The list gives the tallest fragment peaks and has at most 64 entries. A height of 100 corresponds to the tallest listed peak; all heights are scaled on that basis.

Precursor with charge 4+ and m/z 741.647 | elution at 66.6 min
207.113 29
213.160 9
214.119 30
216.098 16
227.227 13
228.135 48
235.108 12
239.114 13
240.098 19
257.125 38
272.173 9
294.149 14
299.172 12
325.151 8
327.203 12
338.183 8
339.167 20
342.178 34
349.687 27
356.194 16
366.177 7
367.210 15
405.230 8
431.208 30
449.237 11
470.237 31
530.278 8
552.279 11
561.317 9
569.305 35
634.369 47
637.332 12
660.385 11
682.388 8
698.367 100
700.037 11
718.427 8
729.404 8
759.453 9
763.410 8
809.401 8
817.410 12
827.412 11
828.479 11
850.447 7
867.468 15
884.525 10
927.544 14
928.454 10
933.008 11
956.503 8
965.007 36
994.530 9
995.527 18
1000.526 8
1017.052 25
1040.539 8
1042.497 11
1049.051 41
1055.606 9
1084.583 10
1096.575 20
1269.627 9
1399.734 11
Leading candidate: NVQQVINAPAPVVHQVVQNTEPAVHM[Oxidation]K
Estimated confidence: secure, 99%
Runners-up: none
Modified residues: oxidation on M26
Elemental formula: C129H211N39O39S
Share of listed intensity explained: 71%
Cleavages seen: 17 of 26
Source protein: Polyadenylate-binding protein 1-like isoform X1 (pabpc1l, A0AC58G6B4)
Species: Danio rerio
Measured neutral mass: 2962.559 Da
Ions assigned:
- 698.367: y6
- 228.135: int VQ
- 634.369: y6-CH4SO
- 1049.051: y19++
- 257.125: int QQ
- 965.007: y17++
- 569.305: b5
- 342.178: b3
- 470.237: b4
- 431.208: y3
- 214.119: b2
- 349.687: y6++
- 1017.052: y19-CH4SO++
- 216.098: int NT
- 356.194: int VQQ
- 867.468: b8
- 367.210: y3-CH4SO
- 294.149: y2
- 327.203: int VIN
- 817.410: y14++
- 299.172: int INA
- 552.279: b5-NH3
- 827.412: y7
- 933.008: y17-CH4SO++
- 1042.497: y9
- 660.385: int PVVHQV
- 928.454: y8
- 1269.627: y11
- 561.317: int PVVHQ
- 213.160: int VI
- 1000.526: y18++
- 682.388: b6
- 763.410: y7-CH4SO
- 530.278: y4
- 1040.539: y19-NH3++
- 809.401: y7-H2O
- 325.151: b3-NH3
- 850.447: b8-NH3

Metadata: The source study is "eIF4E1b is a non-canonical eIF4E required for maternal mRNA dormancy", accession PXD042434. Organism(s): Danio rerio. Enzymatic digestion was performed using trypsin. Fragmentation was carried out by HCD.